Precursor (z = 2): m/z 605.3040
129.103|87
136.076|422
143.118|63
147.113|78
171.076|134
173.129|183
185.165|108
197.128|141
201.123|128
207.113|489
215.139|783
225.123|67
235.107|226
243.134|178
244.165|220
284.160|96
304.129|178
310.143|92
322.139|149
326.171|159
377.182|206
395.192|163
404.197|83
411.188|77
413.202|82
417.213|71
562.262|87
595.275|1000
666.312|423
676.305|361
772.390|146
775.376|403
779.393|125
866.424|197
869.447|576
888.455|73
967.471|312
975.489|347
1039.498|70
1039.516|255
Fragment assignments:
  147.113 y1 +K
  244.165 y2 +P
  404.197 y3 +C[+57.0215]
  562.262 y5 +AS
  676.305 y6 +N
  775.376 y7 +V
  888.455 y8 +I
  975.489 y9 +S
  235.107 b2 +AY
  322.139 b3 +S
  129.103 y1-H2O
  304.129 b3-H2O
  417.213 b4-H2O
  207.113 a2
  136.076 Y immonium
Top candidate: AYSIVNASC[+57.0215]PK - 90%
Theoretical neutral mass: 1208.5860 Da
Intensity explained: 36%
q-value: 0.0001
Neutral mass: 1208.593 Da

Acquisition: Source organism: Danio rerio. Experimental condition: material: larval heads. Digestion: trypsin. Analysis was carried out on Q Exactive. These are deconvoluted peaks, so an ion of higher charge, the precursor included, can appear at its 1+ m/z.